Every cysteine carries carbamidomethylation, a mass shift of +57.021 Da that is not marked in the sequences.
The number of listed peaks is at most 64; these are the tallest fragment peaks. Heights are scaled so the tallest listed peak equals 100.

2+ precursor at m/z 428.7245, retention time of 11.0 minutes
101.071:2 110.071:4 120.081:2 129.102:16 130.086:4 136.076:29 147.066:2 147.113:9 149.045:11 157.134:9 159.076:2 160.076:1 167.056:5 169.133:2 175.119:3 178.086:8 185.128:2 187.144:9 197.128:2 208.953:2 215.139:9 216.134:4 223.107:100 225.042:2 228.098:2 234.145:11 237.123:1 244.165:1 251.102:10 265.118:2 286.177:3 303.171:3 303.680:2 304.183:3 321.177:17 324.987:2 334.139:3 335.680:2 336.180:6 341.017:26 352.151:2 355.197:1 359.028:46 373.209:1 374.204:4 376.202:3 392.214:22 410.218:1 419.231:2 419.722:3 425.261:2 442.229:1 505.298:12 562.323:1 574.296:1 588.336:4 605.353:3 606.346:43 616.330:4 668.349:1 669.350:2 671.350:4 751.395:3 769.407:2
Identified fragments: 129.10 -> y1-H2O+ | 130.09 -> y1-NH3+ | 136.08 -> Y immonium | 147.11 -> y1+ | 157.13 -> internal LA-CO | 159.08 -> internal AS | 185.13 -> internal LA | 187.14 -> internal TL-CO | 197.13 -> internal TL-H2O | 215.14 -> internal TL | 216.13 -> y2-H2O+ | 223.11 -> a2+ | 234.15 -> y2+ | 237.12 -> internal YT-CO | 251.10 -> b2+ | 265.12 -> internal YT | 286.18 -> internal TLA | 321.18 -> y3+ | 334.14 -> b3-H2O+ | 352.15 -> b3+ | 373.21 -> internal TLAS | 374.20 -> y4-H2O+ | 376.20 -> y7-H2O++ | 392.21 -> y4+ | 419.72 -> prec-H2O++ | 505.30 -> y5+ | 588.34 -> y6-H2O+ | 606.35 -> y6+ | 751.40 -> y7-H2O+ | 769.41 -> y7+
Proposed peptide: SYTLASSK - 99%
PTMs: none; Mass error: +0.8 ppm; Explained intensity: 68%; Precursor neutral mass: 855.434 Da; Order not shown by the fragments: none

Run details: Digest: trypsin. Instrument used: Orbitrap Exploris 480.